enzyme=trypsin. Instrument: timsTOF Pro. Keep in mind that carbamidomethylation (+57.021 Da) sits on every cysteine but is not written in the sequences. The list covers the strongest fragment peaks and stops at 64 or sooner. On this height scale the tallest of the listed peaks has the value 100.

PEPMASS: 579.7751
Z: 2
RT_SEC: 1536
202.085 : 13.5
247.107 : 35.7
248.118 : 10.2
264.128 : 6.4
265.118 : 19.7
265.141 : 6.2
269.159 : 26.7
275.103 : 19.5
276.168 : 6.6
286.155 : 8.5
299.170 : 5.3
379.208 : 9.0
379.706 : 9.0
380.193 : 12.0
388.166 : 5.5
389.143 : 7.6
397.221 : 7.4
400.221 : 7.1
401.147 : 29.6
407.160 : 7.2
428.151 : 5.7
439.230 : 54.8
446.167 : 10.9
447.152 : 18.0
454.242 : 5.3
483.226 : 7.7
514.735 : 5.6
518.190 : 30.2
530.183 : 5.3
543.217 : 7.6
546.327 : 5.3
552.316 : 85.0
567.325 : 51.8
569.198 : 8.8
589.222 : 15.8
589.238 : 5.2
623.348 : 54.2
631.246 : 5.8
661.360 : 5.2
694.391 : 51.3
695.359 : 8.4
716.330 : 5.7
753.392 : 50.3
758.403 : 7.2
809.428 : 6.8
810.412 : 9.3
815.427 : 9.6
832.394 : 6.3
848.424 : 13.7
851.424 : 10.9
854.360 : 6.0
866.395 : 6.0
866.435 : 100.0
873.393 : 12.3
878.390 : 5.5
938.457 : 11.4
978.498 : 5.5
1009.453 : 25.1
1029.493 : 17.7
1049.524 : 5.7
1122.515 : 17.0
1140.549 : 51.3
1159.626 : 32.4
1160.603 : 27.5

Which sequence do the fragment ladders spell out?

The precursor, m/z 579.7751 with charge state 2+, has neutral mass 1157.536 Da.

y series read C-terminus first; origin at water plus a proton (19.018):
y2 276.168: +257.150 = maybe E + K, or R + T; order not shown
y3 439.230: +163.062 = Y
y4 552.316: +113.086 = L/I
y5 623.348: +71.032 = A
y6 694.391: +71.043 = A
y7 809.428: +115.037 = D
y8 866.435: +57.007 = G
y9 1029.493: +163.058 = Y
Mass difference, last y ion to MH+: 129.05 = E

Sequence with mass gaps: EYGDAALY[257.150 Da]. I and L are not distinguished.

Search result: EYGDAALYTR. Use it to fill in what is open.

TR weighs 257.149, for the gap of 257.150.
Its calculated mass is 1157.535 Da, and the precursor gives 1157.536.

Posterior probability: 0.99
Peak labels:
265.118 a2
275.103 b2-H2O
276.168 y2
407.160 YGDA internal
439.230 y3
447.152 b4-H2O
518.190 b5-H2O
552.316 y4
589.222 b6-H2O
623.348 y5
694.391 y6
809.428 y7
848.424 y8-H2O
866.435 y8
1029.493 y9